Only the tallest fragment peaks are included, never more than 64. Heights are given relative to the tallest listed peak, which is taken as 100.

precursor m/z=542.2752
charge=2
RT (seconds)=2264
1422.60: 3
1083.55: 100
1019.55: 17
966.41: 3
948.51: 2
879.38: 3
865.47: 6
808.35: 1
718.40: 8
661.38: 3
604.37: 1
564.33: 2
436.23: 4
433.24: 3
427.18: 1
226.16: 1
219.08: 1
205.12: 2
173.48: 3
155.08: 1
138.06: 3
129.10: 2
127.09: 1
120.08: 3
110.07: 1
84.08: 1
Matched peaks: 436.23 is y4; 564.33 is y5 +K; 661.38 is y6 +P; 718.40 is y7 +G; 865.47 is y8 +F; 433.24 is y8++; 219.08 is b2 +AM(+15.99); 948.51 is y9-CH4SO; 155.08 is b2-CH4SO; 1083.55 is precursor; 84.08 is immonium K-NH3; 120.08 is immonium F
Candidates:
* AM(+15.99)FGPKGFGR 0.99
Modified residues: oxidation on M2
Elemental formula: C49H74N14O12S
Calculated mass: 1082.5331 Da
Intensity explained: 76%
Source protein: Cysteine-rich protein 1 (CRIP1, P50238)
Location: 59-68
Organism: Homo sapiens

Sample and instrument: Taxon: Homo sapiens. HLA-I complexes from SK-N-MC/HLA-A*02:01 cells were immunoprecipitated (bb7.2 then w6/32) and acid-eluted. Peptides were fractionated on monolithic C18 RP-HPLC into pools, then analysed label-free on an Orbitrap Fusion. Sample conditions: run type: fraction series; strain: SK-N-MC expressing HLA-A*02:01; material: cells; health: Ewing sarcoma; treatment: untreated; extract: HLA class I peptides (bb7.2 immunoprecipitation); fraction: 9. Protease digestion: not performed. These spectra were measured on Orbitrap Fusion.